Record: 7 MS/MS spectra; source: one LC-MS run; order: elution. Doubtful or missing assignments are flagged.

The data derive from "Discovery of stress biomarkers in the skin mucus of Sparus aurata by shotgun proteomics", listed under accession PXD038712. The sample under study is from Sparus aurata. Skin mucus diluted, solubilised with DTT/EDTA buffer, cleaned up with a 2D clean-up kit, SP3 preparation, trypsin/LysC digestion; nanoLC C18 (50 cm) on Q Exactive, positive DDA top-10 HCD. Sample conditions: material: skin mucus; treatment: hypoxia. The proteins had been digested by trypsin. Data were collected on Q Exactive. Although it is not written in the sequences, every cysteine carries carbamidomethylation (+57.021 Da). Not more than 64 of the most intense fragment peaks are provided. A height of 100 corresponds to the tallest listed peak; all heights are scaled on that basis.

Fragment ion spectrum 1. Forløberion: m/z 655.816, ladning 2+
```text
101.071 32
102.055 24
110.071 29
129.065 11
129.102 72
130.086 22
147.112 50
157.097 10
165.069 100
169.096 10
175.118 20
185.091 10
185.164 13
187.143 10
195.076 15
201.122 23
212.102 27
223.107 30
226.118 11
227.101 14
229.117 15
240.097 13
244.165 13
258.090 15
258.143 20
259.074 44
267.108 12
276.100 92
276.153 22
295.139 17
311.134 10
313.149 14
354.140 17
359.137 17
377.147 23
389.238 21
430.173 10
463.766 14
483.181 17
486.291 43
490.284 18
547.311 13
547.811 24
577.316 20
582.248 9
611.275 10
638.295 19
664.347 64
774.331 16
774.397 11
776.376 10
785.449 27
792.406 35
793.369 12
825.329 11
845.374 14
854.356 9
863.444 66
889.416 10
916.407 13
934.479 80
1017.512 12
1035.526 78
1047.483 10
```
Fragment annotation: y1 147.112; y3 389.238; y4 486.291; b3 354.140; b4 483.181; b5 582.248; b7 825.329; y1-H2O 129.102; y1-NH3 130.086; imm(Q) 101.071; imm(E) 102.055; imm(H) 110.071
Interpretation: SEHEVQDPELK
ID confidence: favoured
Other possibilities: SEHEVQDPLEK - outside chance
Probably mixed in: RAEAGSSDAAPSSDGSLDAAK, charge 3, m/z 654.97; its peaks: b8 774.331; y8 776.376; b9 845.374; b10 916.407; y11 1047.483

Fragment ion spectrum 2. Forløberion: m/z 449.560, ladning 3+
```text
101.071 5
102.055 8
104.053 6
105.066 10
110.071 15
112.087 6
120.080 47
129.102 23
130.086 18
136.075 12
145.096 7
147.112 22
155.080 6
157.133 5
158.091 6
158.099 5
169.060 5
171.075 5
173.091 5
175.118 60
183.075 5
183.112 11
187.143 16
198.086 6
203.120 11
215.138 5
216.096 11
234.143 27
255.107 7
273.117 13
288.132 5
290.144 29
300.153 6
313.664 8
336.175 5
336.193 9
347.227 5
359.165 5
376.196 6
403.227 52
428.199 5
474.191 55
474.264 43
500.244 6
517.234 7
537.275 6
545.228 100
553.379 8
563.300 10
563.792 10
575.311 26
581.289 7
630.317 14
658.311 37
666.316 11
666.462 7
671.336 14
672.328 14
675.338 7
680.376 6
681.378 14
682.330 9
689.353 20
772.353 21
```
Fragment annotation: y1 175.118; y2 290.144; y3 403.227; y4 474.264; y5 575.311; y6 689.353; b3 359.165; b4 474.191; b5 545.228; b5++ 273.117; b6 658.311; b7 772.353; y1-NH3 158.091; y6-NH3 672.328; y6-H2O++ 336.175; b2-NH3 255.107; b8-H2O++ 428.199; a5 517.234; a6 630.317; TA-CO internal 145.096; TA-H2O internal 155.080; TA internal 173.091; NT-H2O internal 198.086; NT internal 216.096; DAL internal 300.153; imm(R-NH3) 112.087
Interpretation: DRSDALNTAIDR
ID confidence: secure
From protein: Catenin alpha-1 (ctnna1, A0A671TZE5)
Stretches of unproven order: D1-S3

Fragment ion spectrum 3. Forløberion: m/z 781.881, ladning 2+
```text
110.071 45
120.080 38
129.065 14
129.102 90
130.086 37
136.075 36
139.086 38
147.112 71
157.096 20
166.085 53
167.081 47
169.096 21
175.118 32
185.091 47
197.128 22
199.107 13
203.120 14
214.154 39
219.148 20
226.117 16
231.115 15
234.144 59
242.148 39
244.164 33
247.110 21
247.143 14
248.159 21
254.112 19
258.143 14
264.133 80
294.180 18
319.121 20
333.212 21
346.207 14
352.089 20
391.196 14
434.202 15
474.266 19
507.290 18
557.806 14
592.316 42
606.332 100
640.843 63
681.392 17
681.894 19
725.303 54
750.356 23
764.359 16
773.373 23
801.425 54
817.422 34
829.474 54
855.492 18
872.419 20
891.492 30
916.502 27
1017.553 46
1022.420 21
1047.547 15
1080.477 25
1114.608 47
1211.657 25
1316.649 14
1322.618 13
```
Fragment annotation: y1 147.112; y3 346.207; y4 474.266; y7 801.425; y12 1316.649; b2 247.110; y1-H2O 129.102; y1-NH3 130.086; y2-NH3 258.143; precursor-NH3++ 773.373
Interpretation: VM[Oxidation]ATDEVPMVQAQK
ID confidence: favoured

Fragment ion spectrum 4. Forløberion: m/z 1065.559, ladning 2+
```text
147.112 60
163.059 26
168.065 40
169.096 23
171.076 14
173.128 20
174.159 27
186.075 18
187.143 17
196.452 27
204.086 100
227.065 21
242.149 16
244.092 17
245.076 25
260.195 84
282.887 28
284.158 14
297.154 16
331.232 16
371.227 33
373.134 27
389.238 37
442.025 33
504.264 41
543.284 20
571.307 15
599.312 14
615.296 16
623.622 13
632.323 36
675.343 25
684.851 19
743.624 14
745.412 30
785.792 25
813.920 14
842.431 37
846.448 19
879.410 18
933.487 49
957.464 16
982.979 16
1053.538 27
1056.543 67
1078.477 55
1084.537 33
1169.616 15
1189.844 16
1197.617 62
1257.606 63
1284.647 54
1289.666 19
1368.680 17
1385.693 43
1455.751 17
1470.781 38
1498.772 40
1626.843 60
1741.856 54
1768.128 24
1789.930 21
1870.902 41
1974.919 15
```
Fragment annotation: y1 147.112; y2 260.195; y3 389.238; y4 504.264; y5 632.323; y6 745.412; y7 846.448; y8 933.487; b5 571.307; b7 842.431; b9 1084.537; b10 1197.617; b10++ 599.312; b11 1284.647; b12 1385.693; b13 1498.772; b14 1626.843; b14++ 813.920; b15 1741.856; b16 1870.902; y3-H2O 371.227; y5-NH3 615.296; b12-NH3 1368.680; a2 173.128; a10 1169.616; a13 1470.781; precursor-H2O++ 1056.543; DE-H2O internal 227.065; LQ internal 242.149; QD internal 244.092; DE internal 245.076; QDE internal 373.134
Interpretation: LSLQERDNQLSTLQDELK
ID confidence: secure
From protein: Ribosome binding protein 1a (RRBP1, A0A671YV38)
Stretches of unproven order: L1-E5, R6-D7, N8-Q9

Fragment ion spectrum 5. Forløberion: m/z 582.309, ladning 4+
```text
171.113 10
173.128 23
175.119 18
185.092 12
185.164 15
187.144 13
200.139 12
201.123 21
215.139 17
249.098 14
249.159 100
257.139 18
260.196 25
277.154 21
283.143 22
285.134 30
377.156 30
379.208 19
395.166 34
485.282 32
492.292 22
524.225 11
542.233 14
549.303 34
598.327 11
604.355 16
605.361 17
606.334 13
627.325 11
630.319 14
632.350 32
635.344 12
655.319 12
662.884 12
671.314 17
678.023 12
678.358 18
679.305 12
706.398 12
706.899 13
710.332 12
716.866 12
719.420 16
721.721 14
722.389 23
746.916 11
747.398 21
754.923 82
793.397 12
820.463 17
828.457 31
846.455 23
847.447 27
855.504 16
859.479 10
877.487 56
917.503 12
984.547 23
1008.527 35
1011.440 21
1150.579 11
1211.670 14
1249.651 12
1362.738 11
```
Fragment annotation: y2 260.196; y7 855.504; y8 984.547; y10 1211.670; y10++ 606.334; y11++ 662.884; y12++ 706.398; y13++ 754.923; y14++ 828.457; y15+++ 598.327; y18+++ 721.721; b2 277.154; b5 671.314; a2 249.159; EQH-H2O internal 377.156; EQH internal 395.166; EQHF internal 542.233; y12++ iso1 706.899
Interpretation: YLEQHFPSLNIENRPEVLK
ID confidence: secure
From protein: Heterochromatin protein 1-binding protein 3 (HP1BP3, A0A671YHR3)
Stretches of unproven order: E3-Q4, N10-I11, N13-V17, L18-K19

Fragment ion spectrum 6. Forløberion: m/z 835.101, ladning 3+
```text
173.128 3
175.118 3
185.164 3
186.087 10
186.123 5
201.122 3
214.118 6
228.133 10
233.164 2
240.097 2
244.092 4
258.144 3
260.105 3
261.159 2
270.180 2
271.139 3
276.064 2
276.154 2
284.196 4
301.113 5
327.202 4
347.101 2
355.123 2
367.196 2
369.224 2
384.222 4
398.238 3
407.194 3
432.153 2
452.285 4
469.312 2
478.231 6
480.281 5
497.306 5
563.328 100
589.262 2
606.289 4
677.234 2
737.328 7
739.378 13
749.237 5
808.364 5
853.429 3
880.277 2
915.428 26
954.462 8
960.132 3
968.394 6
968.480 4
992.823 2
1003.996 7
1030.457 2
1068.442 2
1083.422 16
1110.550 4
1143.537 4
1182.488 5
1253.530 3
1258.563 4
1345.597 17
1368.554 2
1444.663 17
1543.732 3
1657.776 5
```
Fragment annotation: y1 175.118; y3 369.224; y5 563.328; y13++ 739.378; y15++ 853.429; y17++ 954.462; y18++ 1003.996; y20++ 1110.550; b3 284.196; b4 398.238; b5 497.306; b5-NH3 480.281; a5 469.312; INV internal 327.202
Interpretation: GLINVVSDIDPSQFRPSDPPPPR
ID confidence: probable
From protein: Calpain small subunit 1-like (LOC115569860, A0A671TVS1)
Stretches of unproven order: G1-I3, S7-D8, I9-D10, P11-D18
Probably mixed in: NADMSDDMQQDAVDCAMQAMEK, charge 3, m/z 835.32; its peaks: b2 186.087; y2 276.154; b3 301.113; y3 407.194; b4 432.153; y4 478.231; y5 606.289; y6 737.328; b7 749.237; y7 808.364; b8 880.277; y8 968.394; y9 1083.422; y10 1182.488; y11 1253.530; y12 1368.554

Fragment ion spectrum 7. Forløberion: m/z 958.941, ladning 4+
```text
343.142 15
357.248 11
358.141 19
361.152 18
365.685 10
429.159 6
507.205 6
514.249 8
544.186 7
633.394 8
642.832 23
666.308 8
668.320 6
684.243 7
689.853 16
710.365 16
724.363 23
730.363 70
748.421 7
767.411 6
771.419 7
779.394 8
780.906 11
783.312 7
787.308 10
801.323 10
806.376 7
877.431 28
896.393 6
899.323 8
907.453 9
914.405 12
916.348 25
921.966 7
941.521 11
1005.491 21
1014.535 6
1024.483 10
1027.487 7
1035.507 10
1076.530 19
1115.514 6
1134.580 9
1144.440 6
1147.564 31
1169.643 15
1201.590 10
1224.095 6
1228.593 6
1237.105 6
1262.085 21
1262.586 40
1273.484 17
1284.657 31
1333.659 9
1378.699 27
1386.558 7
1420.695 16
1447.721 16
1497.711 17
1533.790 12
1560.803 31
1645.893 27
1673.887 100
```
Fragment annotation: y7 730.363; y7++ 365.685; y8 877.431; y9 1005.491; y10 1076.530; y11 1147.564; y13 1333.659; y14 1420.695; y15 1533.790; y24++ 1224.095; b7 787.308; b8 916.348; b10 1144.440; b11 1273.484; b12 1386.558; b8-NH3 899.323; EPM internal 358.141; PSED internal 429.159; PSEDD internal 544.186
Interpretation: VAEDENEEPMEIPSEDDGTVLLSSVAAQFPGACGLR
ID confidence: probable
From protein: TAR DNA-binding protein 43 (TARDBP, A0A671V185)
Stretches of unproven order: V1-E7, P9-M10, P13-L21, S24-V25, P30-R36
Probably mixed in: CSILPLSHNQEFAPFVQQLSEAMTK, charge 3, m/z 959.14; its peaks: b3 361.152; y6 666.308; y7 779.394; y8 907.453; y9 1035.507; y10 1134.580; y12 1378.699; b13 1497.711